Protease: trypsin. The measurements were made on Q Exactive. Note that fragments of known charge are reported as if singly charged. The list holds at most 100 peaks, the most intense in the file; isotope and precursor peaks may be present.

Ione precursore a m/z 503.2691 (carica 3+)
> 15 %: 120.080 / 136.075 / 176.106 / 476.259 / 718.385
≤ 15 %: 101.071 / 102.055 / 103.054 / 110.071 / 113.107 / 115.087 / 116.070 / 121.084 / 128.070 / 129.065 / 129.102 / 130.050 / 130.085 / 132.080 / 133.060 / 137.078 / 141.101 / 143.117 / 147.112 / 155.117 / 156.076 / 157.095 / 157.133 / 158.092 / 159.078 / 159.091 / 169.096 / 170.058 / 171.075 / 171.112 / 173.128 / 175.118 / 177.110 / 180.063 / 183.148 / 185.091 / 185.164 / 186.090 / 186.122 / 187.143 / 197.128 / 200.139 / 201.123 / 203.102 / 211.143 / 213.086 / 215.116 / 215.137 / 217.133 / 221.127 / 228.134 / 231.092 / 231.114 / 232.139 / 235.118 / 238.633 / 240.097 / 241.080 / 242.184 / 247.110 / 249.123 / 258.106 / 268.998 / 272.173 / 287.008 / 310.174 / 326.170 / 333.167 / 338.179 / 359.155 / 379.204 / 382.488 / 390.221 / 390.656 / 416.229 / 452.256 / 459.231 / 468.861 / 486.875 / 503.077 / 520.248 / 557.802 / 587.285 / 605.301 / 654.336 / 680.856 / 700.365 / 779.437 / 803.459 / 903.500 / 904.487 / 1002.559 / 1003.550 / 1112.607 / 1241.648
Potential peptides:
#1 FTEQVK(cam)LEPFGR | 75%
Measured neutral mass: 1506.785 Da
Peak identities:
ion	m/z
immonium F	120.080
y4	476.259
y6	718.385
a2	221.127
b5	605.301
int EQ	258.106
b7	903.500
y1	175.118
y9-H2O	1112.607
immonium F iso1	121.084
b2-H2O	231.114
immonium Q	101.071
int QV-CO	200.139
immonium E	102.055
b2	249.123
y10-H2O	1241.648
int TEQ	359.155
y2	232.139
int EQ-H2O	240.097
b7^2+	452.256
y6-H2O	700.365
b5-H2O	587.285
y8	1002.559
y4^2+	238.633
y3	379.204
y11^2+	680.856
y2-NH3	215.116
y1-NH3	158.092
y4-NH3	459.231
int QV	228.134